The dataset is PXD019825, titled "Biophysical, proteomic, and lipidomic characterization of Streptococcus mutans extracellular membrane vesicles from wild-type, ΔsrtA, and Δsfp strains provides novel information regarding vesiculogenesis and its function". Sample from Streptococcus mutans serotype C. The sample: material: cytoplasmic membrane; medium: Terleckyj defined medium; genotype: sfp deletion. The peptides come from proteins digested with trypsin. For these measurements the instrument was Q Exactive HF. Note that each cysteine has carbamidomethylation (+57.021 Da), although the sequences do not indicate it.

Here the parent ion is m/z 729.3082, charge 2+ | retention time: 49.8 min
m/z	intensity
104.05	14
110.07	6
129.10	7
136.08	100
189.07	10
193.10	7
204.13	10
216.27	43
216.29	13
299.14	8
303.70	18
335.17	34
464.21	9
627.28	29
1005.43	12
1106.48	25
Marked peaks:
ion	m/z
y2+	204.13
y3+	335.17
y4+	464.21
y5+	627.28
y8+	1005.43
y9+	1106.48
b2+	189.07
y1-H2O+	129.10
imm. M	104.05
imm. Y	136.08
Peptide: MGYTNTYYEMGK
Match confidence: 0.99
Monoisotopic mass: 1456.6003 Da; Intensity explained: 72%; Backbone bonds with an ion: 7 of 11; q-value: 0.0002; Source protein: Uncharacterized RNA methyltransferase SMU_1779c (SMU_1779c, Q8DSK3); Neutral mass: 1456.602 Da